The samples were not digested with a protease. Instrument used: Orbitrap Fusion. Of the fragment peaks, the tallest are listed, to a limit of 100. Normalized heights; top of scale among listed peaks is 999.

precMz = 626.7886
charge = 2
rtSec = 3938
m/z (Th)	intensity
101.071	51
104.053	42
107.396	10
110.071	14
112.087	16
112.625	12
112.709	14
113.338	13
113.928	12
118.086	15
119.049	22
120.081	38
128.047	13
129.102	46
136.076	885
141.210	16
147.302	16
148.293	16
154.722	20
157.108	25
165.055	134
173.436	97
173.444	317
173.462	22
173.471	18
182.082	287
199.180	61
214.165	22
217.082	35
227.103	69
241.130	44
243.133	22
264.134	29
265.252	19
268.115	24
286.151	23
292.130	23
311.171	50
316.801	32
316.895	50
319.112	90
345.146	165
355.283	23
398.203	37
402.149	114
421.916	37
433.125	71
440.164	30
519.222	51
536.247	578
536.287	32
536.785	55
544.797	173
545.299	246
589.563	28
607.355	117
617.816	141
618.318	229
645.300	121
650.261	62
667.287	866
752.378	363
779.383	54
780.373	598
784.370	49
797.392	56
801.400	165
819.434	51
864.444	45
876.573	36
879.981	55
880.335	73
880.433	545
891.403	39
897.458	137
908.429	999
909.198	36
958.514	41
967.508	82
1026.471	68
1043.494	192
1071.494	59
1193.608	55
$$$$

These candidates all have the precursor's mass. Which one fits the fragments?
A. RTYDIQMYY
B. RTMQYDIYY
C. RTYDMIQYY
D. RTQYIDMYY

C - RTYDMIQYY.

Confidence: secure, 99%
Annotation:
908.429: b_7
136.076: immonium Y
667.287: b_5
780.373: b_6
536.247: b_4
880.433: a_7
752.378: a_6
182.082: y_1
1043.494: a_8
345.146: y_2
650.261: b_5-NH3
1071.494: b_8
519.222: b_4-NH3
101.071: immonium Q
241.130: b_2-NH3
104.053: immonium M
891.403: b_7-NH3
264.134: internal QY-CO
292.130: internal QY
112.087: immonium R-NH3
Likely interfering peptide: REFPDRLVGY, charge 2, m/z 626.33; its peaks: b_2 286.151, y_5 607.355, b_5 645.300, b_6 801.400, y_7 819.434